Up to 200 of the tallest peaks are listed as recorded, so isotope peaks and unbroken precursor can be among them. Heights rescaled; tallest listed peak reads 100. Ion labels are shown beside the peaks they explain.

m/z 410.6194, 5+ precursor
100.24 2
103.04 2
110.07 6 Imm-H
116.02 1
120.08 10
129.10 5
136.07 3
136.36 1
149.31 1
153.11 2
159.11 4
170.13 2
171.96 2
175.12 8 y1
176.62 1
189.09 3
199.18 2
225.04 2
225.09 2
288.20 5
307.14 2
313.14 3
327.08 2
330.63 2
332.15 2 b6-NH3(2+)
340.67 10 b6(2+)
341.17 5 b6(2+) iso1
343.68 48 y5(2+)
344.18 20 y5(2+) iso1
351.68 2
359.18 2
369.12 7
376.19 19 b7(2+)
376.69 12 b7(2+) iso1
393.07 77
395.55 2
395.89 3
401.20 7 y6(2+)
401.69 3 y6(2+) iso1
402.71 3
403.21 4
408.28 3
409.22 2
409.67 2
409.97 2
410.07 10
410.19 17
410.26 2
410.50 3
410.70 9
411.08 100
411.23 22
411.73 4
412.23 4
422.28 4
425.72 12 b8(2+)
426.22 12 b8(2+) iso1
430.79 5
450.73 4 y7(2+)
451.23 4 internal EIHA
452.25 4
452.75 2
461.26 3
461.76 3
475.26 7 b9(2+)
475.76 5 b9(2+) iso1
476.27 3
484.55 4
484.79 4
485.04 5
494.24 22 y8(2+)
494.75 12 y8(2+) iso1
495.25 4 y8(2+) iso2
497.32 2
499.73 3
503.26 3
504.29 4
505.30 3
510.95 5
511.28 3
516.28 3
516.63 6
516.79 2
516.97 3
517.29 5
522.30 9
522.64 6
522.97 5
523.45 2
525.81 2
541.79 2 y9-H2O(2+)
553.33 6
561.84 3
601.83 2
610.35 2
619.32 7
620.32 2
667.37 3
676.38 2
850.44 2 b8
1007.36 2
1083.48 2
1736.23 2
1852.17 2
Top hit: KGDEIHAVVLSVDPERER [near certain]
Elemental formula: C87H145N27O30
Monoisotopic mass: 2048.0651 Da
Explained intensity: 32%
Cleavages seen: 9 of 17
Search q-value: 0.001

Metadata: The sample: organism: Phaeodactylum tricornutum; material: cells. The enzyme used for digestion was trypsin. Mass spectrometer used: LTQ Orbitrap Velos.